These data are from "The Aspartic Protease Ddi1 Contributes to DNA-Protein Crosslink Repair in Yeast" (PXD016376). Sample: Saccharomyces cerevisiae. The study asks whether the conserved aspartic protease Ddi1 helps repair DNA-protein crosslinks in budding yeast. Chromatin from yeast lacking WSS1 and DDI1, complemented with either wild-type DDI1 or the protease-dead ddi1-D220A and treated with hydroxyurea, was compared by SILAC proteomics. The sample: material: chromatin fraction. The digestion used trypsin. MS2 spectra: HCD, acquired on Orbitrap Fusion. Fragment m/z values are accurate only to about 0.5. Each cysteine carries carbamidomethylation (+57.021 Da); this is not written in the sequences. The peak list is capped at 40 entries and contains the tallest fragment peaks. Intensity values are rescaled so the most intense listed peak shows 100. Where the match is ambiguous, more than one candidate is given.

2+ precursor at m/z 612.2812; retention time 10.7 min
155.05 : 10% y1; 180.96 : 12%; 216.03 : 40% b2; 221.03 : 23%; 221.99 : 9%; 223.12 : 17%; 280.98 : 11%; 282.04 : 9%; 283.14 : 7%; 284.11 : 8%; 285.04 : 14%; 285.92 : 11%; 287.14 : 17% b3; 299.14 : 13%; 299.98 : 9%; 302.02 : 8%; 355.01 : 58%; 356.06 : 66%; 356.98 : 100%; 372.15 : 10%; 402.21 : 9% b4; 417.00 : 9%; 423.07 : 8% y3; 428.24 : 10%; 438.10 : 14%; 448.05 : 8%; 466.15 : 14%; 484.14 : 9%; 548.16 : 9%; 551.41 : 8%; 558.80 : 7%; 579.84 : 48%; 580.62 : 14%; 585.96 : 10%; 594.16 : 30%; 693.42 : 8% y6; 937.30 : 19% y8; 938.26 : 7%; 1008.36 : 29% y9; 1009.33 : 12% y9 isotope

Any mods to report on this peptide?
Yes, this peptide carries a heavy SILAC label on K11.

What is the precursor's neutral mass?
Subtract 1.00728 from the m/z and multiply the result by 2: 1222.548 Da.

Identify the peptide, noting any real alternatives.
SQADEAAQHMK[Label:13C(6)15N(2)] (confidence 99%)